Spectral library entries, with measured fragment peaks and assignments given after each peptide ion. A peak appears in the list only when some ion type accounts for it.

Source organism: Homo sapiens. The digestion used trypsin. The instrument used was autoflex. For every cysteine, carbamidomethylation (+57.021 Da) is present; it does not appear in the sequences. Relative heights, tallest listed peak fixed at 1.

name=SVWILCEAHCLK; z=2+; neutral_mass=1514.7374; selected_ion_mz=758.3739
m/e  RA  assignment
373.19  0.508  b3
420.22  0.212  y3
486.27  0.389  b4
557.28  0.370  y4
572.28  0.121  y9^2
628.32  0.250  y5
656.81  0.175  y10-NH3^2
665.33  0.775  y10^2
917.40  0.758  y7
1030.48  1.000  y8
1143.56  0.375  y9
1144.57  0.387  y9+i
Posterior probability: 0.99

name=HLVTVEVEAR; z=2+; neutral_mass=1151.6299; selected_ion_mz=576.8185
m/e  RA  assignment
223.16  0.314  a2
251.15  0.256  b2
332.20  0.186  b3-H2O
350.21  0.262  b3
433.26  0.071  b4-H2O
474.26  0.074  y4
603.31  0.144  y5
679.36  0.168  b6
702.38  0.254  y6
803.42  0.496  y7
885.47  0.113  y8-NH3
902.49  1.000  y8
907.47  0.134  b8
1015.57  0.374  y9
Posterior probability: 0.99